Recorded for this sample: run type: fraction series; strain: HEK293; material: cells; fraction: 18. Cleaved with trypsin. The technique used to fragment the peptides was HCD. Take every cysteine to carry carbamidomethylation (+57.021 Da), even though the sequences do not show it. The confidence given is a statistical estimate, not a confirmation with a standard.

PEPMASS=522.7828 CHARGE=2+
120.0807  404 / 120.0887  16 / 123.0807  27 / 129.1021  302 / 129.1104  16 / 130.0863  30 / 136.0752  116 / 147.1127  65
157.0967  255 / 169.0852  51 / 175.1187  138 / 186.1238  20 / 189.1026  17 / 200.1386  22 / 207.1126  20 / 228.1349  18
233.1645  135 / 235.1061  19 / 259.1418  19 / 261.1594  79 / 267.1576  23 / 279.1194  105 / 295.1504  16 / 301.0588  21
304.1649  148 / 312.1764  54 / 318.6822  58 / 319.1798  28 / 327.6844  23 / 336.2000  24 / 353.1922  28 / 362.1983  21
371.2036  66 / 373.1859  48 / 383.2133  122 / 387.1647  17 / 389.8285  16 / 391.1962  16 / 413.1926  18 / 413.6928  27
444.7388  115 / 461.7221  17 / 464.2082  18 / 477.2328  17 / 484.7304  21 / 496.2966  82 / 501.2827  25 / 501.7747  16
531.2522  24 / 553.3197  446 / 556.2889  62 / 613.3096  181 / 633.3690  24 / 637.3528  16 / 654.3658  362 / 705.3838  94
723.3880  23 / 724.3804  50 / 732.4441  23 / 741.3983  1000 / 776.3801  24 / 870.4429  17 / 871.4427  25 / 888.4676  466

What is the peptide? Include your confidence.
[Carbamyl]-LFSTGLAHR - 99%

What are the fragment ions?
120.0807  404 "F immonium" / 120.0887  16 "?" / 123.0807  27 "?" / 129.1021  302 "a1" / 129.1104  16 "?" / 130.0863  30 "?" / 136.0752  116 "?" / 147.1127  65 "?"
157.0967  255 "b1" / 169.0852  51 "?" / 175.1187  138 "y1" / 186.1238  20 "?" / 189.1026  17 "?" / 200.1386  22 "?" / 207.1126  20 "int FS-CO" / 228.1349  18 "?"
233.1645  135 "?" / 235.1061  19 "int FS" / 259.1418  19 "?" / 261.1594  79 "?" / 267.1576  23 "?" / 279.1194  105 "?" / 295.1504  16 "y2-NH3" / 301.0588  21 "?"
304.1649  148 "b2" / 312.1764  54 "y2" / 318.6822  58 "y6-H2O++" / 319.1798  28 "?" / 327.6844  23 "y6++" / 336.2000  24 "?" / 353.1922  28 "?" / 362.1983  21 "y7-H2O++"
371.2036  66 "y7++" / 373.1859  48 "b3-H2O" / 383.2133  122 "y3" / 387.1647  17 "?" / 389.8285  16 "?" / 391.1962  16 "b3" / 413.1926  18 "?" / 413.6928  27 "?"
444.7388  115 "y8++" / 461.7221  17 "?" / 464.2082  18 "?" / 477.2328  17 "?" / 484.7304  21 "?" / 496.2966  82 "y4" / 501.2827  25 "?" / 501.7747  16 "?"
531.2522  24 "b5-H2O" / 553.3197  446 "y5" / 556.2889  62 "?" / 613.3096  181 "?" / 633.3690  24 "?" / 637.3528  16 "?" / 654.3658  362 "y6" / 705.3838  94 "?"
723.3880  23 "y7-H2O" / 724.3804  50 "?" / 732.4441  23 "?" / 741.3983  1000 "y7" / 776.3801  24 "?" / 870.4429  17 "b8" / 871.4427  25 "y8-NH3" / 888.4676  466 "y8"

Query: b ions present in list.
b1, b2, b3 and b8.